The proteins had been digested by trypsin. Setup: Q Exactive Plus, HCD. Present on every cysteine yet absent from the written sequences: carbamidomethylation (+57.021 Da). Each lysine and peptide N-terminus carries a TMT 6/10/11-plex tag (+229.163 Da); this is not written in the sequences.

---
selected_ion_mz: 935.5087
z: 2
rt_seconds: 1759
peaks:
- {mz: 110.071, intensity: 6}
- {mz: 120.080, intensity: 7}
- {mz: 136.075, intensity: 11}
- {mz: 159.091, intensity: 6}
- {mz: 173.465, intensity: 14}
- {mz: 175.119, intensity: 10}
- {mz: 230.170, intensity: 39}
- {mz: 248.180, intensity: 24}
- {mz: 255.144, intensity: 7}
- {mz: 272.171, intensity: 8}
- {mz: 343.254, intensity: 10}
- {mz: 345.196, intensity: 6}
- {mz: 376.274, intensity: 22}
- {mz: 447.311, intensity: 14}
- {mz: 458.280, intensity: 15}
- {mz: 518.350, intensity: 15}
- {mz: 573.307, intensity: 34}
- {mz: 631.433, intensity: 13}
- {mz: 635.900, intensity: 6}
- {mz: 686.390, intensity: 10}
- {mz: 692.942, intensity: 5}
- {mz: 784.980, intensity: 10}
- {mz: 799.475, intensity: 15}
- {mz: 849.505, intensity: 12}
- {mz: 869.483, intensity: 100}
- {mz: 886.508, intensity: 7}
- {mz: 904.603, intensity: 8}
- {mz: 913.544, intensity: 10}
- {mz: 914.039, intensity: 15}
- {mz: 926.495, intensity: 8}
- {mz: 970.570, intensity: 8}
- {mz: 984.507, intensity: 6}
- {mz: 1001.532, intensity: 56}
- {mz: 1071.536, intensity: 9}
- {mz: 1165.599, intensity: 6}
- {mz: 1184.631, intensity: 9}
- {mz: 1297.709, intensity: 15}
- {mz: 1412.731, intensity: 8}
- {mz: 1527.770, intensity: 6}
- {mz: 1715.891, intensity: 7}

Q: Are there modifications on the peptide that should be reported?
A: Yes, list deamidation on N2.

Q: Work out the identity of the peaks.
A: y1 (175.119), whole tag (230.170), y2-17 (255.144), y2 (272.171), b1 (343.254), b2 (458.280), b3 (573.307), b4 (686.390), b5 (799.475), y9 (869.483), b6 (886.508), p-18^2+ (926.495), y10 (984.507), b7 (1001.532), y11 (1071.536), y12 (1184.631), y13 (1297.709), y14 (1412.731), y15 (1527.770)

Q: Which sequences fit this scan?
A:
* LN(deam)DLLSDPTSGIAAPR, probability 99%

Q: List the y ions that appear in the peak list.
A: y1, y2, y9, y10, y11, y12, y13, y14 and y15.

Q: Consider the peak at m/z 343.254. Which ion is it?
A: The peak at m/z 343.254 is assigned to b1, which represents the first residue (L), charge 1+.

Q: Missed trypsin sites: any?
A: Missed sites: 0.